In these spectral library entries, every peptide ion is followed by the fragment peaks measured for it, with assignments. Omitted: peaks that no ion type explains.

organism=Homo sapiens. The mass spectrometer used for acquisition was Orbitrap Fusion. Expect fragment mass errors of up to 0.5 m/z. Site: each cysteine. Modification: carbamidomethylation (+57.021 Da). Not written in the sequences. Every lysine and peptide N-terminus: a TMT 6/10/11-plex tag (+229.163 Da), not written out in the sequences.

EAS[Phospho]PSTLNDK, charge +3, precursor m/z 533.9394
342.11	7	b5-98^2+
359.20	8	b1 or y1-17
376.22	53	y1
377.17	5	y1 M+1
430.22	6	b2
432.64	8	b6-18^2+
491.23	39	y2
499.21	64	b3-98
500.37	5	b3-98 M+1
501.29	13	precursor-98^3+
588.24	25	y3-17
589.23	4	y3-17 M+1
596.29	5	b4-98
605.21	100	y3
606.24	11	y3 M+1
683.34	11	b5-98
701.33	6	y4-17
718.33	18	y4
763.23	15	b5-18
784.30	12	b6-98
819.40	7	y5
864.27	20	b6-18
Assignment confidence: 0.98

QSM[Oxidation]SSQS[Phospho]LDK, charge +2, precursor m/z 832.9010
376.24	61	y1
491.22	9	y2
604.29	15	y3
823.88	100	precursor-18^2+
894.41	6	b6
963.30	15	b7-98
1076.34	8	b8-98
1191.44	32	b9-98
1289.38	30	b9
Assignment confidence: 0.95

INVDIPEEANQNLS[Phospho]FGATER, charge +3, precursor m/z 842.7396
405.14	10	y3
533.19	22	y5
671.27	10	b4
680.27	11	y6
726.90	16	b11^2+
749.30	18	y7-98
750.43	7	y7-98 M+1
784.39	100	b5
785.36	16	b5 M+1
814.26	8	y14-18^2+
862.35	12	y8-98
871.79	15	y15^2+
875.08	10	b14-98^2+
948.48	11	b15-98^2+
960.35	9	y8
976.44	10	y9-98
1010.52	9	b7
1012.60	10	b17-98^2+
1074.36	10	y9
1139.49	7	b8
1167.48	7	b19-18^2+
1210.49	14	b9
Assignment confidence: 0.99

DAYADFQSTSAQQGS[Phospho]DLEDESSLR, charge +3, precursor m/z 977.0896
375.20	17	y3
462.17	26	y4
579.21	20	b3
591.11	17	y5
659.21	20	y12-98^2+
706.26	100	y6
772.44	37	y13^2+
822.14	42	b13^2+
835.42	19	y7
902.12	17	y16^2+
948.31	41	y8
998.92	18	b17-98^2+
1040.36	56	b7
1041.40	41	b7 M+1
1112.58	31	b18^2+
1127.39	25	b8
1189.36	18	y11-98
1228.59	48	b9
1229.47	20	b9 M+1
1234.56	32	b20^2+
1278.11	32	b21^2+
1287.45	21	y11
1315.46	25	b10
1316.48	19	b10 M+1
1386.55	21	b11
1514.58	19	b12
1515.51	17	b12 M+1
Assignment confidence: 0.98